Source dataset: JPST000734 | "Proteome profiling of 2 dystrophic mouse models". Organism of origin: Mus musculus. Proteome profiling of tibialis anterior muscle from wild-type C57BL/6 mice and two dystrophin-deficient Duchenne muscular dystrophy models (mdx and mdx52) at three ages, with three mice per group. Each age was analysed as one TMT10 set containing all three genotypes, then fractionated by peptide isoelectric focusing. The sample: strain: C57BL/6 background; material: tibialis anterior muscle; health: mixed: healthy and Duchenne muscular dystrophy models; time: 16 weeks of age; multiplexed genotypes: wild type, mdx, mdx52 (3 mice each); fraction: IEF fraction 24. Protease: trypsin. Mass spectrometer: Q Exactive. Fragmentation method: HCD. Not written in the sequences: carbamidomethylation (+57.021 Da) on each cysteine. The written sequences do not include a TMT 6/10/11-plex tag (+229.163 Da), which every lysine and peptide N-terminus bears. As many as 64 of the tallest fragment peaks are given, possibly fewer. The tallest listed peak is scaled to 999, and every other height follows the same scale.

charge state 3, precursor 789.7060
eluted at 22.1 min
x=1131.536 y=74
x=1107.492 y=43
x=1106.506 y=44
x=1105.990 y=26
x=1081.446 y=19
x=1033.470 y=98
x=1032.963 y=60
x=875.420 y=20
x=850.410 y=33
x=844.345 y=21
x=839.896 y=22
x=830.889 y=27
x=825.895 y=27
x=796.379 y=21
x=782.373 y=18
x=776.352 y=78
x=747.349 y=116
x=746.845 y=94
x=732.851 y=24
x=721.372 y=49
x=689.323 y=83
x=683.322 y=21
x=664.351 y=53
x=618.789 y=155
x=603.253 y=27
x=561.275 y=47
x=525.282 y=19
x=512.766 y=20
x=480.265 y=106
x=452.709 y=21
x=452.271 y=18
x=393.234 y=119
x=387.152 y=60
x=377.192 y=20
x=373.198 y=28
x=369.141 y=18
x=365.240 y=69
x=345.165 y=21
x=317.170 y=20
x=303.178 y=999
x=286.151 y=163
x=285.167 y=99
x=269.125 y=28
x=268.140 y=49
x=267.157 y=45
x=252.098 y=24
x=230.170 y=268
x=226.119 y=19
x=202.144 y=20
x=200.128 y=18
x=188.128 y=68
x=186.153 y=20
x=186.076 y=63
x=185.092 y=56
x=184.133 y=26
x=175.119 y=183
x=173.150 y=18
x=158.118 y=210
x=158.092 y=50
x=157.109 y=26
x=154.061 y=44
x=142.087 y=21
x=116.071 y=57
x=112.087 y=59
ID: YSPSGERDDAGQVSPSSDQR
Confidence: very high
Modified residues: only the fixed ones
Elemental formula: C93[13C]4H152N29[15N]O39
Theoretical neutral mass: 2366.0937 Da
Precursor error: +1.0 ppm
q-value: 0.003
Observed mass: 2366.096 Da
Cleavage: one end was not made by the enzyme
Residues the ladder does not order: P3-S4, R7-D8, A10-Q12, P15-D18
Assigned peaks:
112.087  imm(R-NH3)
157.109  y1-H2O
158.092  y1-NH3
175.119  y1
185.092  SP internal
230.170  intact tag
285.167  y2-H2O
286.151  y2-NH3
303.178  y2
345.165  y6²⁺
365.240  a1
387.152  PSSD internal
393.234  b1
452.271  a2
480.265  b2
561.275  b8²⁺
618.789  b9²⁺
664.351  b4
689.323  y6
721.372  b5
746.845  b12²⁺
747.349  b12²⁺ iso1
776.352  y7
796.379  b13²⁺
830.889  b14-H2O²⁺
839.896  b14²⁺
850.410  b6
875.420  y8
1032.963  b18²⁺
1033.470  b18²⁺ iso1
1131.536  y11